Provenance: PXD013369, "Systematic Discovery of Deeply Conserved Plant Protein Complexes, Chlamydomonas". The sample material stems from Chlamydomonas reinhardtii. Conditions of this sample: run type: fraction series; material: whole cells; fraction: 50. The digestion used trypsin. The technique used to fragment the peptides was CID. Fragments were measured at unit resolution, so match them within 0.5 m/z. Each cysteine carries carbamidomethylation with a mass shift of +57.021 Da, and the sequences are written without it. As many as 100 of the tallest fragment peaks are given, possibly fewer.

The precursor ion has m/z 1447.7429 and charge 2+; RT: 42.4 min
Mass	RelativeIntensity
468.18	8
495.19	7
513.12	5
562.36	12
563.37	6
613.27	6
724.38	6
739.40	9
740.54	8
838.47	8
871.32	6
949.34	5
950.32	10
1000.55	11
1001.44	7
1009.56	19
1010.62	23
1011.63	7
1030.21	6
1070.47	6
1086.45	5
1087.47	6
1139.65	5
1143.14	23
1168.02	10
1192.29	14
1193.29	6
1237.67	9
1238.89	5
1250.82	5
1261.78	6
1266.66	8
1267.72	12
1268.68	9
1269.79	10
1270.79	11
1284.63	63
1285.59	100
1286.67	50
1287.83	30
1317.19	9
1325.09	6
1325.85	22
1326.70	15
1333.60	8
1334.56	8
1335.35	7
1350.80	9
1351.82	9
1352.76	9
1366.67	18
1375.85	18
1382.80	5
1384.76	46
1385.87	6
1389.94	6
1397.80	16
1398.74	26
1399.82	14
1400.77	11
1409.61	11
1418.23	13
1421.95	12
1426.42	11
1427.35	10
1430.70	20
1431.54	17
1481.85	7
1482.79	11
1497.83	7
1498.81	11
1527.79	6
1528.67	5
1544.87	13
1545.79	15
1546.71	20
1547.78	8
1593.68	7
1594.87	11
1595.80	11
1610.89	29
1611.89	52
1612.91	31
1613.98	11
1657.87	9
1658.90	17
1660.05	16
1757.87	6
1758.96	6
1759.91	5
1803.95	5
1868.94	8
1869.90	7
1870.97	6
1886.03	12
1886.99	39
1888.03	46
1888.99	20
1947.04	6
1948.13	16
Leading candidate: VEQGVVKPGDEVIFLPTHTTANPCTGK - almost certain
Mods: only the fixed ones; Theoretical neutral mass: 2893.4644 Da; Precursor mass error: +2.4 ppm; Stretches of unproven order: V1-Q3, G4-V5, V6-D10, E11-V12, P16-T17, T19-N22, P23-K27
Annotation:
  1284.63 y12
  1610.89 b15
  1009.56 b10
  1397.80 y13
  1545.79 y14 M+1
  1544.87 y14
  1886.03 y17
  562.36 y5
  1269.79 y24++
  1237.67 b12
  1350.80 b13
  1657.87 y15
  1333.60 b13-NH3 or y25++
  1868.94 y17-NH3
  1266.66 y12-H2O
  1497.83 b14
  495.19 b5-H2O
  1869.90 y17-NH3 M+1
  1527.79 y14-NH3
  949.34 y9
  1528.67 y14-NH3 M+1
  1086.45 y10
  513.12 b5